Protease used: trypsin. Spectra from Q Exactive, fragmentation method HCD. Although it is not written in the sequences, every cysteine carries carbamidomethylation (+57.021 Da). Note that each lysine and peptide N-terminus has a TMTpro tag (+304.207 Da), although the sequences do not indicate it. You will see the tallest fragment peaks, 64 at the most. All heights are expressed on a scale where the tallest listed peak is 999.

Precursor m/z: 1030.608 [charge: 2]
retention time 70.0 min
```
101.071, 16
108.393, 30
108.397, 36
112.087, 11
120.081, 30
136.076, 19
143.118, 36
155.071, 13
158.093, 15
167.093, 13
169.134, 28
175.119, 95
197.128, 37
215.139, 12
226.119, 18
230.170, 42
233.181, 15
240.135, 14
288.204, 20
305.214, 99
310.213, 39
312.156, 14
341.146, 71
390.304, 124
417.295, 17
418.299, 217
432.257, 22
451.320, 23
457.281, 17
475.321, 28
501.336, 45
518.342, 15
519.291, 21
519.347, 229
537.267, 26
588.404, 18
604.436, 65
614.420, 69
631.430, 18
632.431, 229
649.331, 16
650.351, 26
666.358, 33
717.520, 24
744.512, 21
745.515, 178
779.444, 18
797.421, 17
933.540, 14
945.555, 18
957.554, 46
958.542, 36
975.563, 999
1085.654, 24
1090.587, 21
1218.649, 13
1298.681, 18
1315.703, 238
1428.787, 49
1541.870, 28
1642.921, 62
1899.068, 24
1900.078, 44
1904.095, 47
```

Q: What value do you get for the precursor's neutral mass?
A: With 1.00728 as the proton mass, (m/z − 1.00728) × 2 = 2059.201 Da.

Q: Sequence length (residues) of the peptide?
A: Residues: 16.

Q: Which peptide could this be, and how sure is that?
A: ITIIPQDPVLFSGSLR (almost certain)

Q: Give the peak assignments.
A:
| m/z | ion |
|---|---|
| 101.071 | Imm-Q |
| 112.087 | Imm-R-NH3 |
| 120.081 | Imm-F |
| 158.093 | y1-NH3 |
| 169.134 | int. PV-CO |
| 175.119 | y1 |
| 197.128 | int. PV |
| 215.139 | int. TI |
| 226.119 | int. PQ |
| 288.204 | y2 |
| 305.214 | whole tag |
| 310.213 | int. PVL |
| 312.156 | int. DPV |
| 341.146 | int. PQD |
| 390.304 | a1 |
| 418.299 | b1 |
| 432.257 | y4 |
| 457.281 | int. PVLF |
| 501.336 | b2-H2O |
| 519.291 | y5 |
| 519.347 | b2 |
| 537.267 | int. PQDPV |
| 604.436 | a3 |
| 614.420 | b3-H2O |
| 632.431 | b3 |
| 649.331 | y6-NH3 |
| 650.351 | int. PQDPVL |
| 666.358 | y6 |
| 717.520 | a4 |
| 745.515 | b4 |
| 779.444 | y7 |
| 957.554 | y9-H2O |
| 958.542 | y9-NH3 |
| 975.563 | y9 |
| 1085.654 | b7 |
| 1090.587 | y10 |
| 1218.649 | y11 |
| 1298.681 | y12-NH3 |
| 1315.703 | y12 |
| 1428.787 | y13 |
| 1541.870 | y14 |
| 1642.921 | y15 |